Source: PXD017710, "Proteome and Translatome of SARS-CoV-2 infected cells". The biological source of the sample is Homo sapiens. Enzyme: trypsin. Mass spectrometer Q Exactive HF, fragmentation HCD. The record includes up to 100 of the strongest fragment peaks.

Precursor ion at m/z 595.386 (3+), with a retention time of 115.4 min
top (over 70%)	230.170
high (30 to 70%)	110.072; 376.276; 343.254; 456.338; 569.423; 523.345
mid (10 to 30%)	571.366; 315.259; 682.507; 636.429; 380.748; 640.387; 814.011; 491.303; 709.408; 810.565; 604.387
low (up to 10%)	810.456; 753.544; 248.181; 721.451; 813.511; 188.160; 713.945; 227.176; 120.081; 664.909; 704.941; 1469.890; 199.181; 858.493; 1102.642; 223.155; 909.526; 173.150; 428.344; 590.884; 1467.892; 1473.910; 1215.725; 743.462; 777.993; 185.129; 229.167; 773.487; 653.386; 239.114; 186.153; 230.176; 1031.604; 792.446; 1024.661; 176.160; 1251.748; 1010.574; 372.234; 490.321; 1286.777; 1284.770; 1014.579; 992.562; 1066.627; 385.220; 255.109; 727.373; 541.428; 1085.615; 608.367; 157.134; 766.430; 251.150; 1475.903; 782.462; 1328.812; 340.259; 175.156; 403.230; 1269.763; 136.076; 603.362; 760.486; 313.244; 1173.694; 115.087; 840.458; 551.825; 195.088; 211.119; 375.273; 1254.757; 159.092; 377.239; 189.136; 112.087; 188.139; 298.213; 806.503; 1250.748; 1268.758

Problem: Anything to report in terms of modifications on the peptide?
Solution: Yes - a TMT 6/10/11-plex tag on the N-terminus and a TMT 6/10/11-plex tag on K12.

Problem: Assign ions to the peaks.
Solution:
y1 +K[TMT6plex]: 376.276
y2 +D: 491.303
y3 +L: 604.387
y4 +R: 760.486
y4(2+): 380.748
y7 +GVD: 1031.604
y8 +A: 1102.642
y8(2+): 551.825
y9 +L: 1215.725
y9(2+): 608.367
y10 +L: 1328.812
y10(2+): 664.909
y11(2+) +L: 721.451
b1 +[TMT6plex]-L: 343.254
b2 +L: 456.338
b3 +L: 569.423
b4 +L: 682.507
b5 +A: 753.544
b6 +G: 810.565
b8 +VD: 1024.661
b9(2+) +R: 590.884
b11(2+) +LD: 704.941
y4-NH3: 743.462
y4-NH3(2+): 372.234
y5-NH3: 858.493
y7-NH3: 1014.579
y8-NH3: 1085.615
a1: 315.259
a2: 428.344
a3: 541.428
int LA-CO: 157.134
int LA: 185.129
int LL-CO: 199.181
int LL: 227.176
int LLA: 298.213
int LLL: 340.259
int DRL: 385.220
imm(R-NH3): 112.087
intact tag: 230.170

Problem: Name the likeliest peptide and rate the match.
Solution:
#1 [TMT6plex]-LLLLAGVDRLDK[TMT6plex] (prob. 99%)